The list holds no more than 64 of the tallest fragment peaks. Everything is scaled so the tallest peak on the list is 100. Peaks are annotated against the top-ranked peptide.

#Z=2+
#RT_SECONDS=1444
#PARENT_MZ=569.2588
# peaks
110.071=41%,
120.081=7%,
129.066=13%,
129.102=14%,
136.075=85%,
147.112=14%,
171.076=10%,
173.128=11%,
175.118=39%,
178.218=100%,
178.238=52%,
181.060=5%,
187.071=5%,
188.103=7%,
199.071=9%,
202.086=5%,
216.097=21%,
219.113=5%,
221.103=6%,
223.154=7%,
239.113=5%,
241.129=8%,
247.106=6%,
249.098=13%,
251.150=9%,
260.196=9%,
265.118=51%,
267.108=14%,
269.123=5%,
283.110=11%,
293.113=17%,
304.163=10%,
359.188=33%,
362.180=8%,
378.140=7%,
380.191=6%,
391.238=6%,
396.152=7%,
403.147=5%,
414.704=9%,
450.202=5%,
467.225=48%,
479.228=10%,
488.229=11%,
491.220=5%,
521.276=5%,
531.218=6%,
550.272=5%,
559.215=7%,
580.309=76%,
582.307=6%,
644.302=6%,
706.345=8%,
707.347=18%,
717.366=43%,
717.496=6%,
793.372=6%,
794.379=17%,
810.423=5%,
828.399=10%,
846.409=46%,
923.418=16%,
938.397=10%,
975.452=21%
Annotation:
m/z 129.102: y1-H2O
m/z 147.112: y1
m/z 188.103: a2
m/z 199.071: b2-NH3
m/z 216.097: b2
m/z 260.196: y2
m/z 391.238: y3
m/z 706.345: y6
m/z 793.372: y7
Peptide call: TNESGEEMLK, 0.90
Modifications: none; Theoretical neutral mass: 1136.5020 Da; Error: +1.0 ppm; Explained intensity: 9%; Order taken from the database: T1-N2, G5-E7
Probable second peptide in the scan: YEEHLYER (2+, m/z 569.76): y1 175.118, b2 293.113, y2 304.163, y3 467.225, b4 559.215, y4 580.309, y5 717.366, y6 846.409, y7 975.452

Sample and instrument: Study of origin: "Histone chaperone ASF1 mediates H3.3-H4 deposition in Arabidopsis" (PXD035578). Organism: Arabidopsis thaliana. The protein sample was treated with trypsin for digestion. Ion dissociation was performed by HCD.